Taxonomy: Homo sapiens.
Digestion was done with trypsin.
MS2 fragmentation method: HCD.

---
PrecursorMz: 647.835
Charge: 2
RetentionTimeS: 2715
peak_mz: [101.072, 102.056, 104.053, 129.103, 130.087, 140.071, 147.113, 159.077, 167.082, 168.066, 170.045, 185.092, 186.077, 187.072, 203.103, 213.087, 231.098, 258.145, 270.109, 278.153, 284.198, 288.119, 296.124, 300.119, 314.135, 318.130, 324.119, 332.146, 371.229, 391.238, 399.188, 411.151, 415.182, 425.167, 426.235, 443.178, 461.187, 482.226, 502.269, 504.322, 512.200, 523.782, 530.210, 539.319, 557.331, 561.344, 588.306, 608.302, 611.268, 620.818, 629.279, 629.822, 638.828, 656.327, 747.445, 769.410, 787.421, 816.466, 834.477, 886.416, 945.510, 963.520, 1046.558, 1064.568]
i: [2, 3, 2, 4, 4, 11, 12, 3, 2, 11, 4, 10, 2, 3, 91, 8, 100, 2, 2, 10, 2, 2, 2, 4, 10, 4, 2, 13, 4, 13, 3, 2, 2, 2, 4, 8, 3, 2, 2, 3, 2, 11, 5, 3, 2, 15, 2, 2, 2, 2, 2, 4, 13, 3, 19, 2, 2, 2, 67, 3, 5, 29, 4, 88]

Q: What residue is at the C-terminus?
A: K, lysine.

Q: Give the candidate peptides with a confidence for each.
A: TETESVSGLLMK
Assignment confidence: very strong

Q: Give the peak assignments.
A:
  102.056 imm E
  104.053 imm M
  129.103 y1-H2O
  130.087 y1-NH3
  147.113 y1
  203.103 a2
  213.087 b2-H2O
  231.098 b2
  258.145 int(SGL)
  278.153 y2
  284.198 int(GLL)
  300.119 int(TES-H2O)
  314.135 b3-H2O
  318.130 int(TES)
  332.146 b3
  371.229 int(SGLL)
  391.238 y3
  443.178 b4-H2O
  461.187 b4
  504.322 y4
  523.782 y10-H2O^2+
  530.210 b5-H2O
  561.344 y5
  588.306 y11-H2O^2+
  629.279 b6-H2O
  638.828 parent-H2O^2+
  747.445 y7
  816.466 y8-H2O
  834.477 y8
  886.416 b9-H2O
  945.510 y9-H2O
  963.520 y9
  1046.558 y10-H2O
  1064.568 y10

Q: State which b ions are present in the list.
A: b2, b3 and b4.

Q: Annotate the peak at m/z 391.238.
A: The m/z 391.238 peak is y3, meaning the last 3 residues (LMK), charge 1+.